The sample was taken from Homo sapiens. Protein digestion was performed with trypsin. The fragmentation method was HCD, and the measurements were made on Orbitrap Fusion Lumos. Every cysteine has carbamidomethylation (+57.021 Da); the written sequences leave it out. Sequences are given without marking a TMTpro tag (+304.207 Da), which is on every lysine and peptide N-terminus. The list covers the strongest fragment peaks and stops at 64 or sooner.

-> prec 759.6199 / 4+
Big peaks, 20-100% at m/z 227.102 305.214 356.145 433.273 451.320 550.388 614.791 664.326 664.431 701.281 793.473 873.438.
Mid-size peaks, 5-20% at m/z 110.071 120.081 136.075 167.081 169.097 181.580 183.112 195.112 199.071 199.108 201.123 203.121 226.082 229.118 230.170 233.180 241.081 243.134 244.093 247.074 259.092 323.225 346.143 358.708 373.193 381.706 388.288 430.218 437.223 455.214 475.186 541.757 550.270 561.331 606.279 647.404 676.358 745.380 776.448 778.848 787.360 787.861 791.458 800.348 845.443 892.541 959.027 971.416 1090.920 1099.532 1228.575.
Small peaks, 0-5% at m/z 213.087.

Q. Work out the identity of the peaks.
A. {"451.320": "y1 +K", "550.388": "y2 +V", "664.431": "y3 +N", "793.473": "y4 +E", "892.541": "y5 +V", "433.273": "b1 +Q", "561.331": "b2 +Q", "676.358": "b3 +D", "971.416": "b5 +S[Phospho]Q", "647.404": "y3-NH3", "776.448": "y4-NH3", "745.380": "b4-H3PO4", "873.438": "b5-H3PO4", "1099.532": "b7-H3PO4", "1228.575": "b8-H3PO4", "199.108": "PE-CO internal", "201.123": "EV-CO internal", "227.102": "PE internal", "229.118": "EV internal", "241.081": "EE-H2O internal", "243.134": "LE internal", "244.093": "QD internal", "247.074": "MD internal", "259.092": "EE internal", "346.143": "VMD internal", "356.145": "PEE internal", "455.214": "PEEV internal", "475.186": "EVMD internal", "701.281": "PEEVMD internal", "305.214": "intact tag"}

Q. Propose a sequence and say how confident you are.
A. QQDS[Phospho]QPEEVMDVLEMVENVK
P(correct): 99%

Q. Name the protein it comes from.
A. Pinin (PNN, Q9H307), residues 378 to 397.